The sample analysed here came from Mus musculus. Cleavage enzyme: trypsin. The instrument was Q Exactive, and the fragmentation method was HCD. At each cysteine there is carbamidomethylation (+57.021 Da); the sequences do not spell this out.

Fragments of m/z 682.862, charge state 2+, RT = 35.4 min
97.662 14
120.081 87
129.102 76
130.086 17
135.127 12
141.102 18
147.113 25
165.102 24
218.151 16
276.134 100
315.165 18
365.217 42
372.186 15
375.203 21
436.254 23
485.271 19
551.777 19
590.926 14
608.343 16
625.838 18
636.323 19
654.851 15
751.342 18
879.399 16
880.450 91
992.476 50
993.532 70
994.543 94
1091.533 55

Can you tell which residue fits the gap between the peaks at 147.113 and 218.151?
A difference of 71.038 is observed; it matches alanine (A), residue mass 71.037.

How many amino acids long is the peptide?
Number of residues: 12.

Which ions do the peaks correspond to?
| m/z | ion |
|---|---|
| 147.113 | y1 +K |
| 218.151 | y2 +A |
| 365.217 | y3 +F |
| 436.254 | y4 +A |
| 608.343 | y6 +TA |
| 880.450 | y9 +SAN |
| 993.532 | y10 +L |
| 372.186 | b2 +K[+114.0429]E |
| 485.271 | b3 +L |
| 129.102 | y1-18 |
| 130.086 | y1-17 |
| 120.081 | F immonium |

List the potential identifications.
K[+114.0429]ELSANTAAFAK
Reliability: 0.99
Runners-up: none close

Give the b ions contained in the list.
b2 and b3.

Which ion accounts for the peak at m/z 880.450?
That's y9 at m/z 880.450, in other words the last 9 residues (SANTAAFAK), charge 1+.

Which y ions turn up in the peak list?
y1, y2, y3, y4, y6, y9 and y10.